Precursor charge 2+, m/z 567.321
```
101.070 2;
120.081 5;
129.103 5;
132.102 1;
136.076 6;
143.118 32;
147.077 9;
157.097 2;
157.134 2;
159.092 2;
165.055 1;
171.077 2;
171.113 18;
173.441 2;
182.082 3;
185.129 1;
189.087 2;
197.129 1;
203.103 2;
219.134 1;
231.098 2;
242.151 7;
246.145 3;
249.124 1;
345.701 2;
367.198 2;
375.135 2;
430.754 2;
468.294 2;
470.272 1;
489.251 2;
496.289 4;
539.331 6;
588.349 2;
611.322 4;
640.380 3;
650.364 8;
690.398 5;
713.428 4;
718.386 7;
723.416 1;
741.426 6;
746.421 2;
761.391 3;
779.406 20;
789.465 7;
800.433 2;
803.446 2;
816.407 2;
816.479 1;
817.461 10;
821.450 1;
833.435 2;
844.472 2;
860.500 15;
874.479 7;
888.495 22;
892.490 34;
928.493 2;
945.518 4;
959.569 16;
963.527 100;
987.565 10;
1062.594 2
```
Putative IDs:
1) AVALERTFVGA	0.99
Modified residues: none
Matched intensity: 77%
Bonds covered: 9 of 10
Source protein: Agrin (AGRN, O00468)
Protein positions: 1504-1514
Neutral mass: 1132.627 Da
Order taken from the database: G10-A11
Ions assigned: 120.081 [Imm-F] | 129.103 [int(VG-CO)] | 143.118 [a2] | 147.077 [y2] | 157.097 [int(VG)] | 157.134 [int(AL-CO)] | 171.113 [b2] | 185.129 [int(AL)] | 242.151 [b3] | 246.145 [y3] | 249.124 [int(TF)] | 470.272 [int(ALER)] | 640.380 [b6] | 650.364 [y6] | 713.428 [a7] | 723.416 [b7-H2O] | 741.426 [b7] | 761.391 [y7-H2O] | 779.406 [y7] | 860.500 [a8] | 874.479 [y8-H2O] | 888.495 [b8] | 892.490 [y8] | 945.518 [y9-H2O] | 959.569 [a9] | 963.527 [y9] | 987.565 [b9] | 1062.594 [y10]

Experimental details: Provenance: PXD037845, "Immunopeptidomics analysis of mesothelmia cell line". Taxon: Homo sapiens. Keep in mind that nobody digested this sample with a protease before measuring it. Instrument: Orbitrap Fusion.